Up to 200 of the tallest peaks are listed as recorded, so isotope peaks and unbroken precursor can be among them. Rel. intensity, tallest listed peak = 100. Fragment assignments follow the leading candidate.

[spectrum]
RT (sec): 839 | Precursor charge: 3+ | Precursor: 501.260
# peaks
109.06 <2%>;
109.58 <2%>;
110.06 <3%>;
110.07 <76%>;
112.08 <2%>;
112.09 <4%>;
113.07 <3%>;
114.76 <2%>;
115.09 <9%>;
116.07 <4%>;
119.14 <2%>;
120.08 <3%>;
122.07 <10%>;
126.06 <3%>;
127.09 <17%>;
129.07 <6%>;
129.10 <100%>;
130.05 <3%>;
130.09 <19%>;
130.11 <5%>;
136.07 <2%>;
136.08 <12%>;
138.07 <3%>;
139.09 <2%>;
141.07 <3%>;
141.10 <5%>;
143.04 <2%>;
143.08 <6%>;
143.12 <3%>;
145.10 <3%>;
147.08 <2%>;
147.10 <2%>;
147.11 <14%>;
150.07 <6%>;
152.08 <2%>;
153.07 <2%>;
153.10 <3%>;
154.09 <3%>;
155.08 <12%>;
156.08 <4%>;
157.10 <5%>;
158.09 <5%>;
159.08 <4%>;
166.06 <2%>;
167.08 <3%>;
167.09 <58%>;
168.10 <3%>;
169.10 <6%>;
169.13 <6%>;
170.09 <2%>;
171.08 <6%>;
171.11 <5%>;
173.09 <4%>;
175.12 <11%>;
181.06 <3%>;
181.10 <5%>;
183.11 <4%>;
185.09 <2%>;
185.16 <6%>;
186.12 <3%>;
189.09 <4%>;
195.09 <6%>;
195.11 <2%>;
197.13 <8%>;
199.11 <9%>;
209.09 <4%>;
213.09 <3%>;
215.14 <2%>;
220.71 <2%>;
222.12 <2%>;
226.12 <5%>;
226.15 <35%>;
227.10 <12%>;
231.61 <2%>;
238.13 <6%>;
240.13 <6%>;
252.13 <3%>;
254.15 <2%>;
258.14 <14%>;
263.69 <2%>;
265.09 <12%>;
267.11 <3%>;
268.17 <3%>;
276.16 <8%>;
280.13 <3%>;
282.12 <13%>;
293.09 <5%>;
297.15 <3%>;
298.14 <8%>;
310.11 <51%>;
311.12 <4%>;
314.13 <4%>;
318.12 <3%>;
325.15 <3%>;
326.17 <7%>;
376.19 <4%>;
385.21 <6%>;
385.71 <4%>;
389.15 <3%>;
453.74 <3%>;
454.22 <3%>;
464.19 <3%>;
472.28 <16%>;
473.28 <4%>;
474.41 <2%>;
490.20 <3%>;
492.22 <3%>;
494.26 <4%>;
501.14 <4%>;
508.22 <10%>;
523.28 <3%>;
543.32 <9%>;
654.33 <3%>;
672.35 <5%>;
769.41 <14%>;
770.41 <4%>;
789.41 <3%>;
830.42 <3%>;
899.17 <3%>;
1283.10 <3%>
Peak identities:
* 147.11 = y1
* 276.16 = y2
* 472.28 = y4
* 543.32 = y5
* 672.35 = y6
* 769.41 = y7
* 385.21 = y7^2
* 310.11 = b2
* 508.22 = b4
* 830.42 = b7
* 129.10 = y1-H2O
* 130.09 = y1-NH3
* 258.14 = y2-H2O
* 389.15 = b3-H2O
* 490.20 = b4-H2O
* 167.09 = a1
* 282.12 = a2
* 268.17 = int. APV
* 280.13 = int. PEA-H2O
* 298.14 = int. PEA
* 314.13 = int. DPT
* 326.17 = int. PVE
* 494.26 = int. PEAPV
* 523.28 = int. PKPEA
* 110.07 = imm H
* 130.11 = y1-H2O+i
* 168.10 = a1+i
* 311.12 = b2+i
* 385.71 = y7^2+i
Sequence: H(cam)DPTPKPEAPVEK
Match confidence: 0.45
Other possibilities: (cam)-HDPTPKPEAPVEK, probability 0.35; HD(cam)PTPKPEAPVEK, probability 0.05
Same sequence; the site is what is uncertain.

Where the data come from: Proteins were cut into peptides with trypsin. Tandem mass spectra were obtained by HCD.